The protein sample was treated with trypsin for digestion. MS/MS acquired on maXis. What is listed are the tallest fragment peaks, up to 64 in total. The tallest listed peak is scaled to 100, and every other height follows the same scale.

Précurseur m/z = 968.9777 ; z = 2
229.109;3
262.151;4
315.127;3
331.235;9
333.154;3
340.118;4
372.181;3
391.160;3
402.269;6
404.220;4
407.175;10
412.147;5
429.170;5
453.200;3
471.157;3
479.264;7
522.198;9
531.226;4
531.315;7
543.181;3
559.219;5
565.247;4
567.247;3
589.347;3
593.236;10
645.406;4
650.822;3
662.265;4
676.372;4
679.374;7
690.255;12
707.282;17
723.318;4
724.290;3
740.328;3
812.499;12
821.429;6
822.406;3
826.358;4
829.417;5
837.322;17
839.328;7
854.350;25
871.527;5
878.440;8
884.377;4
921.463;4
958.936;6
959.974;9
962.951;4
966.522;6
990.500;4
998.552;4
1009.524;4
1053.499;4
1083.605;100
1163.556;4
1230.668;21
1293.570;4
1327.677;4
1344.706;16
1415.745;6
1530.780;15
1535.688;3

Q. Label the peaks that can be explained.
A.
331.235	y3 +IAK
402.269	y4 +A
531.315	y5 +E
871.527	y8 +NIL
1083.605	y10 +PD
1230.668	y11 +F
1344.706	y12 +N
1415.745	y13 +A
1530.780	y14 +D
407.175	b3 +MFQ
522.198	b4 +D
593.236	b5 +A
707.282	b6 +N
854.350	b7 +F
1293.570	b11
1535.688	b13 +LE
1327.677	y12-NH3
690.255	b6-NH3
837.322	b7-NH3
565.247	a5
826.358	a7
959.974	p-H2O²⁺
333.154	int(ANF)
391.160	int(FQD)
429.170	int(QDAN)

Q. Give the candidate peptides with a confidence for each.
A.
- MFQDANFPDNILEAIAK (prob. 0.99)

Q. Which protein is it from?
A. DEAD-box ATP-dependent RNA helicase 30 (RH30, Q8W4R3), residues 166 to 182 (other genes whose proteins hold it: 2).

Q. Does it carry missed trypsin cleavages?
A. The peptide contains none.